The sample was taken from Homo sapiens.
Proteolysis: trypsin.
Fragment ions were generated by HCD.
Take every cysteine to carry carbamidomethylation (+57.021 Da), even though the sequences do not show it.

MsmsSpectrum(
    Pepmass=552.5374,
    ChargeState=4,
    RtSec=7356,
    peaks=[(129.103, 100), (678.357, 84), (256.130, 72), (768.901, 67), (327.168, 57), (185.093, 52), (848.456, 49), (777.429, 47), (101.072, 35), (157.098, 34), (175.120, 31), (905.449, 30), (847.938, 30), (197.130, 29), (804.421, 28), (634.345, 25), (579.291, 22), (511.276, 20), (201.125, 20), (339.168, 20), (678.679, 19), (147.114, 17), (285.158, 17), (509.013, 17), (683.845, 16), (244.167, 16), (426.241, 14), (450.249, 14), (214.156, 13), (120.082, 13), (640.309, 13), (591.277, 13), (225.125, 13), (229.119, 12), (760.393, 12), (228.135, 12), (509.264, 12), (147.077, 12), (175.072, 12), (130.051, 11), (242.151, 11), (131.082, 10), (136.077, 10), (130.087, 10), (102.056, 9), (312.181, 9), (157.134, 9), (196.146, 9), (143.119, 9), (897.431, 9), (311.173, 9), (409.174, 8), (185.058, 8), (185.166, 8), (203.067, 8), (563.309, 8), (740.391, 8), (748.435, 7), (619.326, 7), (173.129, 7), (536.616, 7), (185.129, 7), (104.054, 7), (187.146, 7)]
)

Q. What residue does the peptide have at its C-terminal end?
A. R (arginine).

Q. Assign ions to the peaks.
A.
| m/z | ion |
|---|---|
| 175.120 | y1 +R |
| 312.181 | y2 +H |
| 511.276 | y4 +AQ |
| 897.431 | y7 +QEE |
| 619.326 | y10(2+) +RLA |
| 683.845 | y11(2+) +E |
| 740.391 | y12(2+) +L |
| 768.901 | y13(2+) +G |
| 804.421 | y14(2+) +A |
| 536.616 | y14(3+) |
| 847.938 | y15(2+) +S |
| 905.449 | y16(2+) +D |
| 157.098 | b2 +GV |
| 285.158 | b3 +Q |
| 760.393 | y13-NH3(2+) |
| 129.103 | a2 |
| 242.151 | AGL internal |
| 101.072 | imm Q |
| 102.056 | imm E |

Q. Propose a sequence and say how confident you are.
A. GVQLDSAGLERLAQEEAQHR, probability 99%

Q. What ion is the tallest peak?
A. You are looking at a2 at m/z 129.103, which corresponds to the first 2 residues (GV), charge 1+, minus CO.

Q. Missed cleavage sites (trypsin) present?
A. Yes: after R11 (1 in all).